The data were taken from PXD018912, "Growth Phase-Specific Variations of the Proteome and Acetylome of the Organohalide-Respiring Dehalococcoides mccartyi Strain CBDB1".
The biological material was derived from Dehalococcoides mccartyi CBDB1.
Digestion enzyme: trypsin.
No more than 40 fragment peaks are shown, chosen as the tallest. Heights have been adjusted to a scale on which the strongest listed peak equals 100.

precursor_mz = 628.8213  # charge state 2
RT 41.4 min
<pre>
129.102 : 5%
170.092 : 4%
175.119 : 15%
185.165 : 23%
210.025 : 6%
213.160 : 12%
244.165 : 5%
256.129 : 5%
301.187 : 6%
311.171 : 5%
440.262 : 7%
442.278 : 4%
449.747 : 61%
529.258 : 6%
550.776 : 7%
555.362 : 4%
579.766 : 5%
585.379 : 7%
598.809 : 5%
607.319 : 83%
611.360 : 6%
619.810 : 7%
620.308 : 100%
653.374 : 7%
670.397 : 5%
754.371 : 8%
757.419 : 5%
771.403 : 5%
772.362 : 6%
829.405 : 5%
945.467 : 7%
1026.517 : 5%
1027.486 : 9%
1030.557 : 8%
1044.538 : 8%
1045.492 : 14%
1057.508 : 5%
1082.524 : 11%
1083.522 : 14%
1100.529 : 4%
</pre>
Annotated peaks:
175.119: y1 +R
670.397: y5
449.747: y7(2+) +NN
550.776: y9(2+) +SD
1082.524: b9
653.374: y5-NH3
1083.522: y9-NH3
129.102: a1
619.810: precursor-H2O(2+)
620.308: precursor-NH3(2+)
Best hit: [Carbamyl]-ISDNNPIRER (outside chance)
Observed mass: 1255.628 Da